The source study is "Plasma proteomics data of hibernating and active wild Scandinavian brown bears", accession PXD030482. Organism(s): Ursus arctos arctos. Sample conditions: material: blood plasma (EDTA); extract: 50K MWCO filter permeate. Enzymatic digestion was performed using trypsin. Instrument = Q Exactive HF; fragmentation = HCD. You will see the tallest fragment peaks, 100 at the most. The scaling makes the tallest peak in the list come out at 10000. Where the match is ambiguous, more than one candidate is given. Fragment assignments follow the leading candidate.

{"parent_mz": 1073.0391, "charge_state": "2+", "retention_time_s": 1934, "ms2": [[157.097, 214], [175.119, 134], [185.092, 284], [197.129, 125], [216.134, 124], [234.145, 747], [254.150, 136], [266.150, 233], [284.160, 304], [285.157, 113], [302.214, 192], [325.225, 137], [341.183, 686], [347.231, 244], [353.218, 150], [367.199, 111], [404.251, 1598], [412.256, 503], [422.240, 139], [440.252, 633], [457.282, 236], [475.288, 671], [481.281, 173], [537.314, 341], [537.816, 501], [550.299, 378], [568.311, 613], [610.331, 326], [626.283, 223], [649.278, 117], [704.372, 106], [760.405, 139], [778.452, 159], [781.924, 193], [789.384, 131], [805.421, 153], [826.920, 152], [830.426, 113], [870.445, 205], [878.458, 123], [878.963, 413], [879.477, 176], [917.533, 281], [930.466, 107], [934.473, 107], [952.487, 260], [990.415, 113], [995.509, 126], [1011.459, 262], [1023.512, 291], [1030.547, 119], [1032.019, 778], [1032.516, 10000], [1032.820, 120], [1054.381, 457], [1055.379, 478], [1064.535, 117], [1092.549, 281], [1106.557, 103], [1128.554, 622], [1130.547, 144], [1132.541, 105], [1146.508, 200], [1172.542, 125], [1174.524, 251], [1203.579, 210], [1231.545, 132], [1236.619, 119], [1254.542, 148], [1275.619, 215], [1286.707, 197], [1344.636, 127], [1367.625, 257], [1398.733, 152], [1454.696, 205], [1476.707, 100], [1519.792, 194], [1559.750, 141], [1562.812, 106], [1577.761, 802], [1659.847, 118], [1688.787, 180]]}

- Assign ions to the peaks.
  y2 at 234.145, y3 at 347.231, y4 at 404.251, y5 at 475.288, y6 at 626.283, y9 at 1011.459, y11 at 1254.542, y12 at 1367.625, y14 at 1577.761, y14(2+) at 789.384, b2 at 185.092, b3 at 284.160, b4 at 341.183, b5 at 440.252, b6 at 568.311, b8 at 778.452, b14 at 1519.792, b14(2+) at 760.405, y2-H2O at 216.134, y5-H2O at 457.282, y14-H2O at 1559.750, y15-NH3 at 1688.787, b3-H2O at 266.150, b5-H2O at 422.240, b6-H2O at 550.299, a2 at 157.097, a5 at 412.256, int(PVG) at 254.150, int(GVQ) at 285.157, int(PVGV) at 353.218, int(PVGVQ) at 481.281, int(PILNEH) at 704.372

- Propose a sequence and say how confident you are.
  SPVGVQPILNEHTFC[Trioxidation]AGLSK - 90%

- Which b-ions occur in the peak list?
  b2, b3, b4, b5, b6, b8 and b14.

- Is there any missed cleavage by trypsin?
  No site was missed.